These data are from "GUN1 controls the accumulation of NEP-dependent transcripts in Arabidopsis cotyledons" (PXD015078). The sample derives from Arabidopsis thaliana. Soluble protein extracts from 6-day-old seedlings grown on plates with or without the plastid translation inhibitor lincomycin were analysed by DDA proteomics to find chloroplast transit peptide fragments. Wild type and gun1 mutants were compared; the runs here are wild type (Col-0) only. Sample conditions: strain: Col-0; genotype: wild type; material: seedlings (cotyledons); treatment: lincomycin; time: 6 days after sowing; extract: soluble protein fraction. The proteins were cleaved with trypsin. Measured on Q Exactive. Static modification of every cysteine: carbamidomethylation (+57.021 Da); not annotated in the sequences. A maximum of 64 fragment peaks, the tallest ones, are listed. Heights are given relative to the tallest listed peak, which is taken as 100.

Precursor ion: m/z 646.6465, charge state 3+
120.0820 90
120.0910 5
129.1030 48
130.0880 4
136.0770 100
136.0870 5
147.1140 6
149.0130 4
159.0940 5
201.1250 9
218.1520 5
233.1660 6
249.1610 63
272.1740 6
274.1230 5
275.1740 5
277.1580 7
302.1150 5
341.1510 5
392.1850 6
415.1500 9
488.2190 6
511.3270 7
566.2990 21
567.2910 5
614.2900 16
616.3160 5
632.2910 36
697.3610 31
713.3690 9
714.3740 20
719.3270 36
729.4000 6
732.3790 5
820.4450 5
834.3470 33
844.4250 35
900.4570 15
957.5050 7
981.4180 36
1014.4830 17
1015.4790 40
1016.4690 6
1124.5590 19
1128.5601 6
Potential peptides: {"DLKPENFLFDSPSDDAK": "99%"}
Elemental formula: C86H128N20O31
Mass error: +6.3 ppm
Explained intensity: 50%
Bond coverage: 8 of 16
Source protein: Calcium-dependent protein kinase 4 (CPK4, Q38869)
Species: Arabidopsis thaliana
Residues the ladder does not order: D1-N6, P12-D15
Peak labels:
120.0820: immonium F
129.1030: y1-H2O
632.2910: y6
719.3270: y7
981.4180: y9
844.4250: b7
834.3470: y8
697.3610: b6
614.2900: y6-H2O
415.1500: internal PSDD
201.1250: a2
957.5050: b8
147.1140: y1
488.2190: internal PENF
218.1520: y2
130.0880: y1-NH3